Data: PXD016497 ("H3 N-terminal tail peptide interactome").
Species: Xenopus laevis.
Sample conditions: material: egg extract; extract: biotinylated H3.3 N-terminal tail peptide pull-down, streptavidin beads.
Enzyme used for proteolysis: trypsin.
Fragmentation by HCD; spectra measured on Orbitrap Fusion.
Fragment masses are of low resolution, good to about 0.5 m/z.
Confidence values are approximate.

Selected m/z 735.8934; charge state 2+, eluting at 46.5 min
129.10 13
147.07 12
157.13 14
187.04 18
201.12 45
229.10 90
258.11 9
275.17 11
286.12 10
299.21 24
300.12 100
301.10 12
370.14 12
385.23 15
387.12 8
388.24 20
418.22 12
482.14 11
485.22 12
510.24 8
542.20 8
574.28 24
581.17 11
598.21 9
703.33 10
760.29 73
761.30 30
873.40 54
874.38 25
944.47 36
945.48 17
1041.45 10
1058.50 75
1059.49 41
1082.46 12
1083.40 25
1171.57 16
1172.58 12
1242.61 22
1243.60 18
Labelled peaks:
y(1)+ 147.07
y(2)+ 275.17
y(3)+ 388.24
y(5)+ 574.28
y(6)+ 703.33
y(7)+ 760.29
y(8)+ 873.40
y(9)+ 944.47
y(10)+ 1058.50
y(11)+ 1171.57
y(12)+ 1242.61
b(2)+ 229.10
b(3)+ 300.12
b(6)+ 598.21
b(11)+ 1083.40
y(1)-H2O+ 129.10
y(2)-NH3+ 258.11
y(3)-H2O+ 370.14
y(10)-NH3+ 1041.45
b(5)-NH3+ 510.24
b(6)-NH3+ 581.17
a(2)+ 201.12
a(4)+ 385.23
y(7)+ isotope 761.30
y(8)+ isotope 874.38
y(9)+ isotope 945.48
y(10)+ isotope 1059.49
y(11)+ isotope 1172.58
y(12)+ isotope 1243.60
Top hit: VEAINALGEGELQK
Est. probability: 99%
Modified residues: none; Elemental formula: C63H107N17O23; Monoisotopic mass: 1469.7726 Da; Bonds covered: 11 of 13; Precursor neutral mass: 1469.772 Da; Order not shown by the fragments: V1-E2, G10-E11